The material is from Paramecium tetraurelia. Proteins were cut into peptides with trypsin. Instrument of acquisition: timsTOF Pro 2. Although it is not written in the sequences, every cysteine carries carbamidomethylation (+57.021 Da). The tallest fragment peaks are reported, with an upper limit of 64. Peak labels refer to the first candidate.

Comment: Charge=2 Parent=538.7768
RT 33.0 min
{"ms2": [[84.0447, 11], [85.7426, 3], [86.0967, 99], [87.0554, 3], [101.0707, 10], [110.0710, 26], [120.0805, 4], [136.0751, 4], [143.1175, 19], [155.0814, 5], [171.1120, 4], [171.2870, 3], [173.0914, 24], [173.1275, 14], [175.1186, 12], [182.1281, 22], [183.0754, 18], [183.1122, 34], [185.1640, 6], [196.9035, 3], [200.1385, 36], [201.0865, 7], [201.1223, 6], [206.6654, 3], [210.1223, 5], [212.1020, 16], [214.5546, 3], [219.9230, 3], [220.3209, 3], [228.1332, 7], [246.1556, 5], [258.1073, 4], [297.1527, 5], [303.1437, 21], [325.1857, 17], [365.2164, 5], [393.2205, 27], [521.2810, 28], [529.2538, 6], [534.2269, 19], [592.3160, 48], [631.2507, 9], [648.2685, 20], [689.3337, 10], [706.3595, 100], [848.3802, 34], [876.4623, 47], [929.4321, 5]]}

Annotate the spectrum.
- 175.1186: y1
- 246.1556: y2
- 393.2205: y3
- 521.2810: y4
- 592.3160: y5
- 706.3595: y6
- 876.4623: y8
- 201.0865: b2
- 258.1073: b3
- 689.3337: y6-NH3
- 183.0754: b2-H2O
- 173.0914: a2
- 143.1175: internal GL-CO
- 171.1120: internal GL
- 200.1385: internal LN-CO
- 228.1332: internal LN
- 84.0447: immonium E-H2O
- 86.0967: immonium L/I
- 87.0554: immonium N
- 101.0707: immonium Q
- 120.0805: immonium F

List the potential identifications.
EAGLNAQFAR (0.99)